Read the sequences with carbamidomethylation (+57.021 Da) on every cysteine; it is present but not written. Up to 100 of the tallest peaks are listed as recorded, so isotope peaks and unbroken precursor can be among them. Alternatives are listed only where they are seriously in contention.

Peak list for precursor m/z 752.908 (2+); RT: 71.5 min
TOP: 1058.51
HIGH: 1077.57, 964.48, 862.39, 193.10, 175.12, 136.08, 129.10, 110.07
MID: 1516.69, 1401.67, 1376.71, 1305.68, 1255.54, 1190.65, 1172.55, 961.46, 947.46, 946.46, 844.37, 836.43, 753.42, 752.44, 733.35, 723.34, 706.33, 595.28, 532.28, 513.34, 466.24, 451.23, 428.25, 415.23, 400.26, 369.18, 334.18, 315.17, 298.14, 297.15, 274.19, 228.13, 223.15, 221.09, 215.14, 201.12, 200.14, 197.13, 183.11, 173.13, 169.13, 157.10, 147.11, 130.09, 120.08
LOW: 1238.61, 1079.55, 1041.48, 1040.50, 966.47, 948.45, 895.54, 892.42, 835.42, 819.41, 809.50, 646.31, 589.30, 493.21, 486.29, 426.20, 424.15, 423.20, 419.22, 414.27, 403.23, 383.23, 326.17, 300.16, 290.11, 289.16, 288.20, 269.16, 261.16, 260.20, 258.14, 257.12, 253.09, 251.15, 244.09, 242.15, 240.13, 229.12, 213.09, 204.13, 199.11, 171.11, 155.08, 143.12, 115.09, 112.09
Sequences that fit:
* KADLIQLQEQYR - confident
Calculated mass: 1503.8045 Da | Matched intensity: 30% | Protein: Spectrin alpha chain (A0A5K4F8H0) | Stretches of unproven order: Q10-Y11
Marked peaks:
| m/z | ion |
|---|---|
| 175.12 | y1 |
| 466.24 | y3 |
| 595.28 | y4 |
| 723.34 | y5 |
| 836.43 | y6 |
| 964.48 | y7 |
| 1077.57 | y8 |
| 1190.65 | y9 |
| 1305.68 | y10 |
| 1376.71 | y11 |
| 200.14 | b2 |
| 315.17 | b3 |
| 428.25 | b4 |
| 183.11 | b2-NH3 |
| 297.15 | b3-H2O |
| 298.14 | b3-NH3 |
| 383.23 | b7-NH3++ |
| 400.26 | a4 |
| 300.16 | internal ADL |
| 112.09 | imm. R-NH3 |
| 136.08 | imm. Y |
Likely also present: GYLNPVESNEEVR (2+), giving b2 221.09, y2 274.19, b3 334.18, y3 403.23, y4 532.28, y5 646.31, y6 733.35, y7 862.39, y8 961.46, y9 1058.51, y10 1172.55

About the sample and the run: The sample analysed here came from Schistosoma mansoni. Sample conditions: material: male posterior third (back end); time: adult, 45 days after mouse infection; sex: male. Digestion of the proteins employed trypsin.